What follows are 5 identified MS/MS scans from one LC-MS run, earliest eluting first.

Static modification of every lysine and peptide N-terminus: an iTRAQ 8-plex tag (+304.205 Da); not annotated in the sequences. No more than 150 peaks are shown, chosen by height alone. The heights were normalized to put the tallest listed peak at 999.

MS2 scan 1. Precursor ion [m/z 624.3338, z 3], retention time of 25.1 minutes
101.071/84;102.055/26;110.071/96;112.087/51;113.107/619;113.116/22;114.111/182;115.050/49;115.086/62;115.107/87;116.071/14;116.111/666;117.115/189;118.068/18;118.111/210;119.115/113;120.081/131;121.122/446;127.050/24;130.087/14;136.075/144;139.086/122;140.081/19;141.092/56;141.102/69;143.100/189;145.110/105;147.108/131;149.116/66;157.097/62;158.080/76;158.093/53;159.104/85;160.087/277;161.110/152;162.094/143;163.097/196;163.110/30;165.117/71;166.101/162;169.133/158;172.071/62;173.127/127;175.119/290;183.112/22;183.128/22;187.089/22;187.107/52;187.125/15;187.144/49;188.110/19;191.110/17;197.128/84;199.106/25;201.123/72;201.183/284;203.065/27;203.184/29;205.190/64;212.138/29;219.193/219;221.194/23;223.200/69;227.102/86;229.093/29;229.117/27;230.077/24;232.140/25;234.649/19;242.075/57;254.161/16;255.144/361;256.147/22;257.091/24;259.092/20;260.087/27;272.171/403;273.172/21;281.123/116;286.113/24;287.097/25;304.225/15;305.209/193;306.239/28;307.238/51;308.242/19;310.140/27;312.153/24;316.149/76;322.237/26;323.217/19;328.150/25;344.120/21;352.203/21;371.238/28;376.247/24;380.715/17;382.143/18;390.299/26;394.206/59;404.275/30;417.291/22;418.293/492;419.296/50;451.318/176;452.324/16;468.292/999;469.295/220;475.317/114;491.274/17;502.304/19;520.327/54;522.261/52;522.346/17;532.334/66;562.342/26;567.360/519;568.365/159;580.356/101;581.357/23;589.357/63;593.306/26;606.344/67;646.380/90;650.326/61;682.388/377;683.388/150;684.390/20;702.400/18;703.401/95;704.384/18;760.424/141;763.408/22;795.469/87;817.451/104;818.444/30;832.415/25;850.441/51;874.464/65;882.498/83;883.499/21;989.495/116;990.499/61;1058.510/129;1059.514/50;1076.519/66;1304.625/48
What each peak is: 175.119 y(1), 272.171 y(2), 371.238 y(3), 468.292 y(4), 234.649 y(4) 2+, 567.360 y(5), 682.388 y(6), 795.469 y(7), 882.498 y(8), 418.293 b(1), 475.317 b(2), 532.334 b(3), 589.357 b(4), 646.380 b(5), 703.401 b(6), 760.424 b(7), 817.451 b(8), 874.464 b(9), 989.495 b(10), 1076.519 b(11), 1304.625 b(13), 158.093 y(1)-NH3, 254.161 y(2)-H2O, 255.144 y(2)-NH3, 1058.510 b(11)-H2O, 390.299 a(1), 115.050 internal GG, 169.133 internal VP-CO, 172.071 internal GGG, 173.127 internal SL-CO, 183.112 internal SL-H2O, 197.128 internal VP, 201.123 internal SL, 203.065 internal DS, 229.093 internal GGGG, 229.117 internal LD, 230.077 internal GGD, 242.075 internal GDS-H2O, 260.087 internal GDS, 287.097 internal GGGD, 312.153 internal DVP, 316.149 internal DSL, 112.087 R-NH3 immonium, 305.209 whole tag, 113.107 reporter, 113.116 reporter, 114.111 reporter, 115.107 reporter, 116.111 reporter, 117.115 reporter, 118.111 reporter, 119.115 reporter, 121.122 reporter, 256.147 y(2)-NH3 iso1, 273.172 y(2) iso1, 419.296 b(1) iso1, 469.295 y(4) iso1, 568.365 y(5) iso1, 683.388 y(6) iso1, 684.390 y(6) iso2, 883.499 y(8) iso1, 990.499 b(10) iso1, 1059.514 b(11)-H2O iso1
Assignment: IGGGGGGGGDSLDVPVPR (prob. 0.99)
Molecular formula: C72[13C]7H131N24[15N]O27

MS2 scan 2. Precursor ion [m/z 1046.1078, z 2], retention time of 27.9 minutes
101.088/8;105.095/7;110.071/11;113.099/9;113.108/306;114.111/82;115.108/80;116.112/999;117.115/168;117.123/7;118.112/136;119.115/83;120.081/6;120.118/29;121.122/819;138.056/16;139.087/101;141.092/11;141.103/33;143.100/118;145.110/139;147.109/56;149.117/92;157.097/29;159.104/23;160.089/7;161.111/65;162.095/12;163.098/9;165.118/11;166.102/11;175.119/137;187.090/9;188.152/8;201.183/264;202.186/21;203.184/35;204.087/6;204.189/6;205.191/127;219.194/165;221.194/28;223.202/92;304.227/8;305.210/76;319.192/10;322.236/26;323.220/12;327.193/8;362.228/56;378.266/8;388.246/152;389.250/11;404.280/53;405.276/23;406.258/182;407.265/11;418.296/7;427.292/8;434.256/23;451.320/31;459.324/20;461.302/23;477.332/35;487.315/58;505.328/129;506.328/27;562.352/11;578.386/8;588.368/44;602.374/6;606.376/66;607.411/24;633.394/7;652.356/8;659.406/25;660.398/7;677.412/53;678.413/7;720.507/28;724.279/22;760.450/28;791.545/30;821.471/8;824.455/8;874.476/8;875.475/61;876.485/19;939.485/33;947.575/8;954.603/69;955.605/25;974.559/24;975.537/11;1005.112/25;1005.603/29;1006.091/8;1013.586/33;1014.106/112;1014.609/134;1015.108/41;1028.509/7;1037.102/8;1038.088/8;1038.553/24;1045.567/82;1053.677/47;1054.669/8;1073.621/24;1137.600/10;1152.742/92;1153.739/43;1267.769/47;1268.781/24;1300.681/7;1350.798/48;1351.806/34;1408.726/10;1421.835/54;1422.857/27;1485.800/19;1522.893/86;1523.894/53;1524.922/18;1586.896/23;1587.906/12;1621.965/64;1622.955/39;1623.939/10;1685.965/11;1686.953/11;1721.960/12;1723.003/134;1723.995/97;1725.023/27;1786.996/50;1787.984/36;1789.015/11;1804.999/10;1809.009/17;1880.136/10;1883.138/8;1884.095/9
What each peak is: 175.119 y(1), 607.411 y(2), 720.507 y(3), 791.545 y(4), 954.603 y(5), 1053.677 y(6), 1152.742 y(7), 1267.769 y(8), 1586.896 y(11), 1685.965 y(12), 406.258 b(1), 505.328 b(2), 606.376 b(3), 677.412 b(4), 824.455 b(5), 939.485 b(6), 1038.553 b(7), 1137.600 b(8), 1300.681 b(9), 1350.798 y(9)-CH4SO, 1421.835 y(10)-CH4SO, 1522.893 y(11)-CH4SO, 1621.965 y(12)-CH4SO, 487.315 b(2)-H2O, 588.368 b(3)-H2O, 659.406 b(4)-H2O, 760.450 b(5)-CH4SO, 875.475 b(6)-CH4SO, 1073.621 b(8)-CH4SO, 378.266 a(1), 477.332 a(2), 578.386 a(3), 1014.106 parent-CH4SO 2+, 1037.102 parent-H2O 2+, 113.108 reporter, 114.111 reporter, 115.108 reporter, 116.112 reporter, 117.115 reporter, 118.112 reporter, 119.115 reporter, 120.118 reporter, 121.122 reporter, 407.265 b(1) iso1, 506.328 b(2) iso1, 678.413 b(4) iso1, 876.485 b(6)-CH4SO iso1, 955.605 y(5) iso1, 1014.609 parent-CH4SO 2+ iso1, 1015.108 parent-CH4SO 2+ iso2, 1153.739 y(7) iso1, 1268.781 y(8) iso1, 1351.806 y(9)-CH4SO iso1, 1523.894 y(11)-CH4SO iso1, 1587.906 y(11) iso1, 1622.955 y(12)-CH4SO iso1, 1686.953 y(12) iso1
Assignment: TVTAM[Oxidation]DVVYALKR (prob. 0.99)
Molecular formula: C79[13C]14H159N23[15N]2O26S

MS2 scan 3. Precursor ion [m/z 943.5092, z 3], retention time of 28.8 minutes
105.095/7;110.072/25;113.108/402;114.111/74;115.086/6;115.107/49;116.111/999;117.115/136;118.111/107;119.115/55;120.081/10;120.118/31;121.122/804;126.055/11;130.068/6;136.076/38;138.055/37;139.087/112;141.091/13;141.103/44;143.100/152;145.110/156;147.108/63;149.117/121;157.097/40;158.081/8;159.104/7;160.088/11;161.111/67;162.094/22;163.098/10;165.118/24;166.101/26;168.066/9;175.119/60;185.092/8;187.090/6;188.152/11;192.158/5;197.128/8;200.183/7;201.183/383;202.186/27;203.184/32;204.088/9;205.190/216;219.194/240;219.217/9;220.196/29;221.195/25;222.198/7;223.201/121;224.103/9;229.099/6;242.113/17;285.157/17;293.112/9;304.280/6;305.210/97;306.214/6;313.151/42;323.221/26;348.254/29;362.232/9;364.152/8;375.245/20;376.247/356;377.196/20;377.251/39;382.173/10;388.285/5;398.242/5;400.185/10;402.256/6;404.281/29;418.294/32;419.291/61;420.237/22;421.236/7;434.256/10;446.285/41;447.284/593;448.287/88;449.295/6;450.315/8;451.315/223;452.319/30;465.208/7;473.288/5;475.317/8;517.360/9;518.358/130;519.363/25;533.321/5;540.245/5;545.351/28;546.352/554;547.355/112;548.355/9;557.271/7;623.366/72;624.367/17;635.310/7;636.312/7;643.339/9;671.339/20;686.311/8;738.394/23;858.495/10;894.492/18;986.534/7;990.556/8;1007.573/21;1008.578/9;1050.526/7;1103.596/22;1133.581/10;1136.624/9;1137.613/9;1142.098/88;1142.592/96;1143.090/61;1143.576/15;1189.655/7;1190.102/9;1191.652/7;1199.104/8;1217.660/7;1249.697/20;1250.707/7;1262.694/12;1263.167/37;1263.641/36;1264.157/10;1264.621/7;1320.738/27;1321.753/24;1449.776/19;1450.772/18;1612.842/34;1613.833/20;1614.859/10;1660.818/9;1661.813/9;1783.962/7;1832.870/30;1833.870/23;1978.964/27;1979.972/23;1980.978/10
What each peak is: 451.315 y(1), 623.366 y(3), 738.394 y(4), 894.492 y(5), 1007.573 y(6), 1136.624 y(7), 1249.697 y(8), 1320.738 y(9), 1449.776 y(10), 1612.842 y(11), 1142.098 y(19) 2+, 376.247 b(1), 447.284 b(2), 546.352 b(3), 858.495 b(7), 1103.596 b(10), 990.556 y(6)-NH3, 1133.581 y(19)-NH3 2+, 348.254 a(1), 419.291 a(2), 518.358 a(3), 157.097 internal PS-CO, 185.092 internal PS, 197.128 internal VP, 224.103 internal PSG-H2O, 242.113 internal PSG, 293.112 internal YE, 313.151 internal PSGA, 136.076 Y immonium, 305.210 whole tag, 113.108 reporter, 114.111 reporter, 115.107 reporter, 116.111 reporter, 117.115 reporter, 118.111 reporter, 119.115 reporter, 120.118 reporter, 121.122 reporter, 306.214 whole tag iso1, 377.251 b(1) iso1, 448.287 b(2) iso1, 449.295 b(2) iso2, 452.319 y(1) iso1, 519.363 a(3) iso1, 547.355 b(3) iso1, 548.355 b(3) iso2, 624.367 y(3) iso1, 1008.578 y(6) iso1, 1142.592 y(19) 2+ iso1, 1143.090 y(19) 2+ iso2, 1250.707 y(8) iso1, 1321.753 y(9) iso1, 1450.772 y(10) iso1, 1613.833 y(11) iso1
Assignment: AAVPSGASTGIYEALELRDGDK (prob. 0.99)
Molecular formula: C109[13C]14H202N32[15N]2O41

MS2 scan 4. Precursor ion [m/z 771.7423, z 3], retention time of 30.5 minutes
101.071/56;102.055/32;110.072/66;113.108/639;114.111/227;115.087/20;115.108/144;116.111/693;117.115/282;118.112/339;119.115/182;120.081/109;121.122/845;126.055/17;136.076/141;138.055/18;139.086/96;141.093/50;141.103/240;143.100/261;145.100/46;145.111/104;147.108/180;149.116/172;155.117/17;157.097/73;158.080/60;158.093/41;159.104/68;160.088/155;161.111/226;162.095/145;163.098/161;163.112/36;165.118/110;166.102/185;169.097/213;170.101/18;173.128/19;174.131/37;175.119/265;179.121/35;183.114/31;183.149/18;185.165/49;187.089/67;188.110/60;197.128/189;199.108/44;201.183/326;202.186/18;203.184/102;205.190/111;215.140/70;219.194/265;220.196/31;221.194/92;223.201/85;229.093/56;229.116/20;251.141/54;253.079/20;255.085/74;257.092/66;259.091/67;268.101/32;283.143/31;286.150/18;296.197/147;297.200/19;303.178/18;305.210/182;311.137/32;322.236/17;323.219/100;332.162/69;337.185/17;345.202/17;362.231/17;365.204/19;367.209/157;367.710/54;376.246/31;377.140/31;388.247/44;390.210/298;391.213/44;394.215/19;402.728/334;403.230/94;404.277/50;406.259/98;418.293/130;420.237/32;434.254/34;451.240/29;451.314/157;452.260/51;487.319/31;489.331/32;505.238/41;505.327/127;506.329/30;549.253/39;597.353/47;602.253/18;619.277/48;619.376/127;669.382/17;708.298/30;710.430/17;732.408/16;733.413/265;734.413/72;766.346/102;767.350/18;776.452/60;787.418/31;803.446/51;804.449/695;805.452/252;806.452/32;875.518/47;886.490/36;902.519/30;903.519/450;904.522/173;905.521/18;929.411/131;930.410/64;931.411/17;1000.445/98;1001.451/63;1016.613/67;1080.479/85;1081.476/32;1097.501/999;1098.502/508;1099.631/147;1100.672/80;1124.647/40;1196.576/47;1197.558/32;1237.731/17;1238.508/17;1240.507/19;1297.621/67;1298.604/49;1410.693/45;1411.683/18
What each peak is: 175.119 y(1), 303.178 y(2), 390.210 y(3), 505.238 y(4), 619.277 y(5), 766.346 y(6), 929.411 y(7), 1000.445 y(8), 1097.501 y(9), 549.253 y(9) 2+, 1196.576 y(10), 1297.621 y(11), 1410.693 y(12), 406.259 b(1), 505.327 b(2), 619.376 b(3), 733.413 b(4), 804.449 b(5), 903.519 b(6), 1016.613 b(7), 158.093 y(1)-NH3, 286.150 y(2)-NH3, 602.253 y(5)-NH3, 1080.479 y(9)-NH3, 487.319 b(2)-H2O, 787.418 b(5)-NH3, 886.490 b(6)-NH3, 1099.631 b(8)-H2O, 776.452 a(5), 875.518 a(6), 332.162 internal PAY, 708.298 internal PAYFND, 101.071 Q immonium, 136.076 Y immonium, 305.210 whole tag, 113.108 reporter, 114.111 reporter, 115.108 reporter, 116.111 reporter, 117.115 reporter, 118.112 reporter, 119.115 reporter, 121.122 reporter, 391.213 y(3) iso1, 506.329 b(2) iso1, 734.413 b(4) iso1, 767.350 y(6) iso1, 805.452 b(5) iso1, 806.452 b(5) iso2, 904.522 b(6) iso1, 905.521 b(6) iso2, 930.410 y(7) iso1, 931.411 y(7) iso2, 1001.451 y(8) iso1, 1081.476 y(9)-NH3 iso1, 1098.502 y(9) iso1
Assignment: TVNNAVITVPAYFNDSQR (prob. 0.99)
Molecular formula: C95[13C]7H161N28[15N]O32 | Protein's organism: Acanthochromis polyacanthus

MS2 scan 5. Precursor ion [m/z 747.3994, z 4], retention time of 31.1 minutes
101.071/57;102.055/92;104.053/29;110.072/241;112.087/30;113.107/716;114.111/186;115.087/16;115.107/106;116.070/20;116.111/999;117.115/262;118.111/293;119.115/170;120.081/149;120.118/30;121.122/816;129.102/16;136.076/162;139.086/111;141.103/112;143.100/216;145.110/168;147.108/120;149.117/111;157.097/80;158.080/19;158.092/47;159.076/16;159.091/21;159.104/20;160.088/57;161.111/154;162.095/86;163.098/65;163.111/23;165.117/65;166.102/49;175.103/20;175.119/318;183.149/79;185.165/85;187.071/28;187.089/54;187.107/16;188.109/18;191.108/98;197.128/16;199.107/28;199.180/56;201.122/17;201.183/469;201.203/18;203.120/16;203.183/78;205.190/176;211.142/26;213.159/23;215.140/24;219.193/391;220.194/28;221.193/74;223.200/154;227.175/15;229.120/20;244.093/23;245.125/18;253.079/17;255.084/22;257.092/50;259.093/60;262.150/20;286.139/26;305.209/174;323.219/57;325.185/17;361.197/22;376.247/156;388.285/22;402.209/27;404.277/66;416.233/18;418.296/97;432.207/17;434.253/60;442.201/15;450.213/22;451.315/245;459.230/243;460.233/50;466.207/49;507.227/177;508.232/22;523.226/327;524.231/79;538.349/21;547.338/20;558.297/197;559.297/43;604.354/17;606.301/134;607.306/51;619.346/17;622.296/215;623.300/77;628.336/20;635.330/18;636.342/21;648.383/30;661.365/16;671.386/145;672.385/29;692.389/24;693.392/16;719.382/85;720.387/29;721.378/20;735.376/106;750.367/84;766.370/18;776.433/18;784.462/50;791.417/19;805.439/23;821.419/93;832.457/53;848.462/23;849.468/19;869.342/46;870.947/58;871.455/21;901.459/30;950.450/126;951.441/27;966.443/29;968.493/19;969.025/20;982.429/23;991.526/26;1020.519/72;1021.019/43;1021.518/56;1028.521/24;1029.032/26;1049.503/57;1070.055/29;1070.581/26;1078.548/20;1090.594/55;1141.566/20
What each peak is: 175.119 y(1), 262.150 y(2), 466.207 y(4), 523.226 y(5), 622.296 y(6), 735.376 y(7), 848.462 y(8), 376.247 b(1), 750.367 b(4), 821.419 b(5), 950.450 b(6), 1049.503 b(7), 870.947 b(11) 2+, 1020.519 b(14) 2+, 1070.055 b(15) 2+, 158.092 y(1)-NH3, 245.125 y(2)-NH3, 402.209 y(4)-CH4SO, 459.230 y(5)-CH4SO, 784.462 y(8)-CH4SO, 558.297 y(11)-H2O 2+, 1021.518 a(7), 286.139 internal GDI, 692.389 internal SKGD, 101.071 Q immonium, 102.055 E immonium, 104.053 M immonium, 112.087 R-NH3 immonium, 305.209 whole tag, 113.107 reporter, 114.111 reporter, 115.107 reporter, 116.111 reporter, 117.115 reporter, 118.111 reporter, 119.115 reporter, 120.118 reporter, 121.122 reporter, 460.233 y(5)-CH4SO iso1, 524.231 y(5) iso1, 623.300 y(6) iso1, 693.392 internal SKGD iso1, 849.468 y(8) iso1, 871.455 b(11) 2+ iso1, 1021.019 b(14) 2+ iso1
Assignment: AMQDAEVSKGDIGEVLLVGGM[Oxidation]SR (prob. 0.99)
Molecular formula: C112[13C]14H216N34[15N]2O42S2 | Protein's organism: Acanthochromis polyacanthus

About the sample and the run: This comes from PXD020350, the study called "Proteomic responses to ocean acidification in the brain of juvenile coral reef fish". Derived from Acanthochromis polyacanthus. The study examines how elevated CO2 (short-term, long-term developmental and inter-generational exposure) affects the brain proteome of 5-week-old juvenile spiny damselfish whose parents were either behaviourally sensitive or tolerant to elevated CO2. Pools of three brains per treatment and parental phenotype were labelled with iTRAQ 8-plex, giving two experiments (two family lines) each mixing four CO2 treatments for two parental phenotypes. Recorded for this sample: material: whole brain; time: juvenile, 5 weeks old; extract: protein, tryptic peptides, SCX fractionated; mixed channels: control and elevated CO2 (short-term, long-term, inter-generational) for sensitive and tolerant parental phenotypes. Peptides were generated by digestion with trypsin. Source instrument: Q Exactive HF.